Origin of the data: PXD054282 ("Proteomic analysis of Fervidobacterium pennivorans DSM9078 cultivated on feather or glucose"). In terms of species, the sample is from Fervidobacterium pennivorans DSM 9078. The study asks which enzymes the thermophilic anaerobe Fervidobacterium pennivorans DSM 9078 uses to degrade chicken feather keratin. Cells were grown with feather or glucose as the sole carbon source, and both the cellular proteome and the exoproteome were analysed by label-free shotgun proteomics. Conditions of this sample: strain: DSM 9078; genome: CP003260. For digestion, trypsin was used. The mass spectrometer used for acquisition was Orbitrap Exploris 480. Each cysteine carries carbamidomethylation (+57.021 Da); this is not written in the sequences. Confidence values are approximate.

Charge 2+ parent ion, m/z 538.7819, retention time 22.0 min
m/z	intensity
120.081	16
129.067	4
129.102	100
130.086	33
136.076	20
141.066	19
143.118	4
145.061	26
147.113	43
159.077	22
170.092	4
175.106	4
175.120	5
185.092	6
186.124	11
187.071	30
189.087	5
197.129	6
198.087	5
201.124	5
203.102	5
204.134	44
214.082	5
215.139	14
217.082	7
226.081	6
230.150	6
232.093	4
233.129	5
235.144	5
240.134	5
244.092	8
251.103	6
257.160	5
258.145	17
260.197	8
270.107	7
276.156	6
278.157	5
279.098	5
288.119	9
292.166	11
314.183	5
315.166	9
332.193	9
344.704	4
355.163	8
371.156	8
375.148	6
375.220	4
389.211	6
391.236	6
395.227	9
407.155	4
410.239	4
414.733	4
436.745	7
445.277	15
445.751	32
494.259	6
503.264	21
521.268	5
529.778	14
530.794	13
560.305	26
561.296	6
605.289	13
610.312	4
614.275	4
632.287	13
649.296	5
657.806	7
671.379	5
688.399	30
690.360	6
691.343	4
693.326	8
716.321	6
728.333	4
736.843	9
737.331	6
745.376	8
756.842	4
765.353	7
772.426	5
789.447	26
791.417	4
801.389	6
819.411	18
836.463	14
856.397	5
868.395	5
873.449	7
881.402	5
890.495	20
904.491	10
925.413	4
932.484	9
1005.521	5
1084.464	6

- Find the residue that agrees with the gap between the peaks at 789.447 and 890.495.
  Observed 101.048, residue mass 101.048, matched to threonine (T).

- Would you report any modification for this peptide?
  No, none.

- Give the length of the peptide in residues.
  10 residues in total.

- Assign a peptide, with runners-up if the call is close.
  ADTTKDLQGK [almost certain, 99%]

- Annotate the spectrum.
  y1 (147.113) | y2 (204.134) | y3 (332.193) | y4 (445.277) | y5 (560.305) | y6 (688.399) | y6++ (344.704) | y7 (789.447) | y7++ (395.227) | y8 (890.495) | y8++ (445.751) | y9 (1005.521) | y9++ (503.264) | b2 (187.071) | b3 (288.119) | b6 (632.287) | b7 (745.376) | y1-H2O (129.102) | y1-NH3 (130.086) | y2-H2O (186.124) | y3-H2O (314.183) | y3-NH3 (315.166) | y6-NH3 (671.379) | y7-NH3 (772.426) | y8-H2O++ (436.745) | y9-H2O++ (494.259) | b3-H2O (270.107) | b4-H2O (371.156) | b6-H2O (614.275) | a2 (159.077) | prec-H2O++ (529.778) | internal TT-CO (175.106) | internal TT-H2O (185.092) | internal DT-CO (189.087) | internal TT (203.102) | internal DT (217.082) | internal TK (230.150)

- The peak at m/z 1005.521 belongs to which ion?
  Peak at m/z 1005.521, assigned y9: the last 9 residues (DTTKDLQGK), charge 1+.